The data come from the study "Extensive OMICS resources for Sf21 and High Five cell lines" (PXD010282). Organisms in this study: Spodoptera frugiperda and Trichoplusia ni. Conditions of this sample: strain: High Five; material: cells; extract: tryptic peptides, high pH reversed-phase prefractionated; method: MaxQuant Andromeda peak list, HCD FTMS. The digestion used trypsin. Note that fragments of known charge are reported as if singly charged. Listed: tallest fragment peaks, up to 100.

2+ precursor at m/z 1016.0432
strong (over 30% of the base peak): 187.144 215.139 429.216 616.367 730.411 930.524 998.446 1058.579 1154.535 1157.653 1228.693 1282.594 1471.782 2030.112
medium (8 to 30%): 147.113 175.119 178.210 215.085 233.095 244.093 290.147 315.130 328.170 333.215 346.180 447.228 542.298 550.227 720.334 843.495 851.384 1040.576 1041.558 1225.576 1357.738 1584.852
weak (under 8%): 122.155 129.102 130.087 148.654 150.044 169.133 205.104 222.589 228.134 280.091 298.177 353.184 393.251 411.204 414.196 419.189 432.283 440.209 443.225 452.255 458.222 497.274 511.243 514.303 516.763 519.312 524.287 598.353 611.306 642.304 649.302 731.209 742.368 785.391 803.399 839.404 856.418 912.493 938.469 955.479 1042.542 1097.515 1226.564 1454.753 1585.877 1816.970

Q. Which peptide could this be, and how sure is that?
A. TIMTINEAVQSLNPSVSVK
Estimated confidence: firm, 99%

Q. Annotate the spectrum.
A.
- 129.102: y1-H2O
- 130.087: y1-NH3
- 147.113: y1
- 187.144: a2
- 215.085: internal-MT-H2O
- 215.139: b2
- 228.134: internal-IN
- 233.095: internal-MT
- 244.093: internal-NE
- 315.130: internal-NEA
- 328.170: b3-H2O
- 333.215: y3
- 346.180: b3
- 414.196: internal-NEAV
- 429.216: b4-H2O
- 432.283: y4
- 443.225: internal-QSLN
- 447.228: b4
- 458.222: internal-TINE
- 519.312: y5
- 542.298: b5-H2O
- 598.353: y6-H2O
- 616.367: y6
- 730.411: y7
- 785.391: b7-H2O
- 803.399: b7
- 843.495: y8
- 856.418: b8-H2O
- 930.524: y9
- 1040.576: y10-H2O
- 1041.558: y10-NH3
- 1058.579: y10
- 1157.653: y11
- 1228.693: y12
- 1357.738: y13
- 1454.753: y14-NH3
- 1471.782: y14
- 1584.852: y15

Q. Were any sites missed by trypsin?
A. No.

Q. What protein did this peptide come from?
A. Acyl-coenzyme A oxidase (LOC118266912, A0A9R0D114, Spodoptera frugiperda), residues 103 to 121 (not unique: other genes encoding it, 1).

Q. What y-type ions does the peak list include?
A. y1, y3, y4, y5, y6, y7, y8, y9, y10, y11, y12, y13, y14 and y15.